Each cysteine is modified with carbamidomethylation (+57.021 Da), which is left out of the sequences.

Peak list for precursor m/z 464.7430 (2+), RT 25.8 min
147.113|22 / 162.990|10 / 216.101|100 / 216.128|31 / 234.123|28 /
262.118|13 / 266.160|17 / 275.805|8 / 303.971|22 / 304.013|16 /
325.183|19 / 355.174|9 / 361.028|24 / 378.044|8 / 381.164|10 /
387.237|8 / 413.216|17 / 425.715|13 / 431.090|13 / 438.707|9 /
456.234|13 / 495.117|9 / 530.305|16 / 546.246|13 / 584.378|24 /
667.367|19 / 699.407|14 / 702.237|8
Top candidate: NFHFVHK
ID confidence: strong
Lower-ranked matches: none in contention
Calculated monoisotopic mass: 927.4715 Da
Bond coverage: 4 of 6
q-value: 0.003
Source protein: Delta-1-pyrroline-5-carboxylate dehydrogenase, mitochondrial (aldh4a1, Q7SY23)
Organism: Danio rerio
Residues whose order the peaks leave open: N1-F2, V5-H6
Interpreted peaks: 147.113 [y1] | 234.123 [a2] | 262.118 [b2] | 266.160 [y2-H2O] | 381.164 [b3-H2O] | 456.234 [precursor-NH3 2+] | 530.305 [y4] | 546.246 [b4] | 667.367 [y5]

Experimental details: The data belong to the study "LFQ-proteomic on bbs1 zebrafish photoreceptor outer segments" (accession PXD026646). Material from Danio rerio was analysed. Sample conditions: material: photoreceptor outer segments (retina); genotype: wild type sibling; time: adult, 5 months; extract: sucrose gradient enriched outer segments. Cleaved with trypsin. Fragmentation: HCD; instrument: Q Exactive HF.